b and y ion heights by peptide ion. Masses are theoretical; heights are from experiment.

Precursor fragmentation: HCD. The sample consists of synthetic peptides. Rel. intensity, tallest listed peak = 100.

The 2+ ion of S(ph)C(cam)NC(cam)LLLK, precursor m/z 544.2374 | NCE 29
147.113	100	y1
260.197	78	y2
373.281	42	y3
486.365	16	y4
646.396	95	y5
760.439	68	y6
920.469	18	y7

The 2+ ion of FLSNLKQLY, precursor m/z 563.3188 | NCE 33
182.081	100	y1
261.160	81	b2
295.165	22	y2
348.192	13	b3
416.240	3	b7++
423.224	10	y3
462.235	11	b4
551.319	50	y4
575.319	22	b5
664.403	17	y5
703.414	15	b6
778.446	13	y6
831.472	71	b7
865.478	89	y7
944.556	24	b8
978.562	10	y8

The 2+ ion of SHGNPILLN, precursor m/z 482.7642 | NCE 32
133.061	100	y1
225.098	10	b2
246.145	37	y2
303.653	22	b6++
396.163	59	b4
493.215	29	b5
606.299	76	b6
719.383	86	b7
832.468	22	b8

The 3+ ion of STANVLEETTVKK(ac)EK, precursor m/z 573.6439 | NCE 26
147.113	1	y1
189.087	15	b2
374.167	4	b4
438.263	2	y7++
446.261	2	y3
473.235	5	b5
502.785	4	y8++
567.306	20	y9++
574.356	2	y4
623.848	66	y10++
673.382	24	y11++
730.404	46	y12++
765.922	100	y13++
774.472	3	y6
816.446	6	y14++
875.520	4	y7
1004.562	5	y8
1133.605	7	y9
1246.689	3	y10

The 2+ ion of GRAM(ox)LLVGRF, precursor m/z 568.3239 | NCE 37
166.086	55	y1
214.130	51	b2
285.167	13	b3
322.187	7	y2
379.209	51	y3
432.202	8	b4
478.277	79	y4
485.784	31	b9++
545.286	28	b5
591.361	100	y5
658.370	37	b6
704.445	83	y6
757.439	25	b7
814.460	8	b8
851.481	8	y7
922.518	13	y8